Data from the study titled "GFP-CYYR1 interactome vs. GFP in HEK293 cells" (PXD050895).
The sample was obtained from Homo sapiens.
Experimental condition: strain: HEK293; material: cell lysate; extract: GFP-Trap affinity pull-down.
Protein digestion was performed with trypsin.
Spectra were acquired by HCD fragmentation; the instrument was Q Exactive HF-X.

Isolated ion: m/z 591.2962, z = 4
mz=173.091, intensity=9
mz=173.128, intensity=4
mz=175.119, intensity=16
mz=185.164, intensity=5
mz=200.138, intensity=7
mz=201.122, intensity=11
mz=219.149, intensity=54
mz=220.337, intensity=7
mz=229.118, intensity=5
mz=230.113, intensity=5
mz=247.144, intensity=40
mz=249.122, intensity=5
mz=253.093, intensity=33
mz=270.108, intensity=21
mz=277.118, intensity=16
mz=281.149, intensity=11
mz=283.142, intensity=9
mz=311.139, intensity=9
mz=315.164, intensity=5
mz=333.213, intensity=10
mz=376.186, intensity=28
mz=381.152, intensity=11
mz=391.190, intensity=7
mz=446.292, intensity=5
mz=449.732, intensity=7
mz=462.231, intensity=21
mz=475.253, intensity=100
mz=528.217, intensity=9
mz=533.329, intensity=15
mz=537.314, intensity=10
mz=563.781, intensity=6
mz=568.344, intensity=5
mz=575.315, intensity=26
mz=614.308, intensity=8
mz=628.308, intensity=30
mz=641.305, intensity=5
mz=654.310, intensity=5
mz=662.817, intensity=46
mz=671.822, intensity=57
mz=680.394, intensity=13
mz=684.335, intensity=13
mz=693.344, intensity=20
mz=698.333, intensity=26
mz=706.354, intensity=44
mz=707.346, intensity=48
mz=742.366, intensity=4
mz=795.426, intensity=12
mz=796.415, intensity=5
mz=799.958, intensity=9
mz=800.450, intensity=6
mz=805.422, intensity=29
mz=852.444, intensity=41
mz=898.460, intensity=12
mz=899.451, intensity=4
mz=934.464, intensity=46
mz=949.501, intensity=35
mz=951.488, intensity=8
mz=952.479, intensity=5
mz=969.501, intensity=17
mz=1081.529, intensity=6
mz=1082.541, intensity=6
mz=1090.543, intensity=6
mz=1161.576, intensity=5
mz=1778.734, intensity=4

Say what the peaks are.
y3 (333.213), y4 (446.292), y5 (533.329), y6 (680.394), y7 (795.426), y8 (852.444), y9 (949.501), y9(2+) (475.253), y21(3+) (742.366), b2 (253.093), b4 (381.152), b5 (528.217), b6 (641.305), b10(2+) (563.781), b10(3+) (376.186), b11(2+) (628.308), b12(2+) (671.822), b13(2+) (707.346), y11-17 (1090.543), b12-18(2+) (662.817), b13-18(2+) (698.333), internal SL-28 (173.128), internal SL (201.122), internal PGD (270.108)

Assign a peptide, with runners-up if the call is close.
HDGAFLIRESESAPGDFSLSVK (high, 99%)
Probable second peptide in the scan: VFEVMLATDR [z=2] - y1 (175.119), b2 (247.144), y3 (391.190), y4 (462.231), y5 (575.315), y6 (706.354), y7 (805.422), y8 (934.464), y9 (1081.529)